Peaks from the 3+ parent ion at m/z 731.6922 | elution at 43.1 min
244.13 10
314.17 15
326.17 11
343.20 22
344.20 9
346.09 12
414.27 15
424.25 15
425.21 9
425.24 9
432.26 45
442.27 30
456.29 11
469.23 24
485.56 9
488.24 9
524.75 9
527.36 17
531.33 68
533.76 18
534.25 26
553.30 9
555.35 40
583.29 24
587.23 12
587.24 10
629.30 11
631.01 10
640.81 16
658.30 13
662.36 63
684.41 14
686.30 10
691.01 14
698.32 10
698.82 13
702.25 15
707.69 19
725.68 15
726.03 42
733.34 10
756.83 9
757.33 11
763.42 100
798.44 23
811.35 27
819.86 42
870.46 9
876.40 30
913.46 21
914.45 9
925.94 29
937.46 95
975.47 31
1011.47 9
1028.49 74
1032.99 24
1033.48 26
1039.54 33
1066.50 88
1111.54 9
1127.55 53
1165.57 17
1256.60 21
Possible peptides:
1. KDVVIQDDDVEC(+71.04)TMVEKR [99%]
Formula: C90H153N25O34S2 | Calculated monoisotopic mass: 2192.0453 Da | Bond coverage: 14 of 17 | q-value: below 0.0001
Peak assignments:
mz,ion
244.13,b2
314.17,internal DVV
326.17,b3-NH3
343.20,b3
346.09,internal DDD
414.27,a4
424.25,b4-H2O
425.24,b4-NH3
432.26,y3
442.27,b4
469.23,y7 2+
524.75,y8-H2O 2+
527.36,a5
531.33,y4
533.76,y8 2+
555.35,b5
583.29,y9 2+
640.81,y10 2+
662.36,y5
698.32,y11 2+
698.82,y11 2+ isotope
725.68,prec-H2O 3+
726.03,prec-NH3 3+
757.33,b13-H2O 2+
763.42,y6
798.44,b7
811.35,y13-NH3 2+
819.86,y13 2+
876.40,y14 2+
913.46,b8
925.94,y15 2+
937.46,y7
975.47,y16 2+
1011.47,b9-NH3
1028.49,b9
1032.99,y17 2+
1066.50,y8
1127.55,b10
1165.57,y9
1256.60,b11

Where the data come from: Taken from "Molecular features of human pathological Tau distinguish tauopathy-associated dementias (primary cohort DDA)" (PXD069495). The specimen is from Homo sapiens. Conditions of this sample: material: cerebral cortex; clinical group: Alzheimer disease; extract: sarkosyl-insoluble fraction. Protein digestion was performed with trypsin. Spectra were acquired on timsTOF Pro.